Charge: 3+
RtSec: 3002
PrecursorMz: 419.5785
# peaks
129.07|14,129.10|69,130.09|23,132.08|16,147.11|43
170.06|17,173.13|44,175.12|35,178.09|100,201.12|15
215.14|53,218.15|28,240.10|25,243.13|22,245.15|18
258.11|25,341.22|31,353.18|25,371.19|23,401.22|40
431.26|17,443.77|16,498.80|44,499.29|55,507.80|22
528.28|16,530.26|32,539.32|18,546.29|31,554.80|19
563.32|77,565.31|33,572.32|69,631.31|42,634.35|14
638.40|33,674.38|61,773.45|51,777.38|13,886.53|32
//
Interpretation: IEQLVKDNVAK
Estimated probability: 0.99
Alternative assignments: none close
Mods: none
Elemental formula: C55H97N15O18
Calculated monoisotopic mass: 1255.7136 Da
Error: +0.1 ppm
Matched intensity: 64%
Bond coverage: 9 of 10
Protein: Ribose/galactose/methyl galactoside import ATP-binding protein (CLOSTASPAR_03033, C0D196)
Residues: 310-320
Organism: [Clostridium] asparagiforme
Precursor neutral mass: 1255.714 Da
Assignments:
147.11: y1 +K
218.15: y2 +A
431.26: y4 +NV
546.29: y5 +D
674.38: y6 +K
773.45: y7 +V
886.53: y8 +L
443.77: y8++
507.80: y9++ +Q
572.32: y10++ +E
243.13: b2 +IE
371.19: b3 +Q
129.10: y1-H2O
130.09: y1-NH3
201.12: y2-NH3
528.28: y5-H2O
498.80: y9-H2O++
499.29: y9-NH3++
563.32: y10-H2O++
353.18: b3-H2O
215.14: a2
240.10: internal-EQ-H2O
258.11: internal-EQ
341.22: internal-QLV

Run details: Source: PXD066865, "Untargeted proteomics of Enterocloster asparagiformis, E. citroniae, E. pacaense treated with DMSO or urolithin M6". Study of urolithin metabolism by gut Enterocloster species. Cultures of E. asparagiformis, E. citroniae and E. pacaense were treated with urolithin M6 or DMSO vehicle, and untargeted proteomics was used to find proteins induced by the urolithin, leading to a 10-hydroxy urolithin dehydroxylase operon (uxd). Sample conditions: material: cell lysate; treatment: vehicle (DMSO); time: 4 h. Enzyme: trypsin. These spectra were measured on Orbitrap Fusion.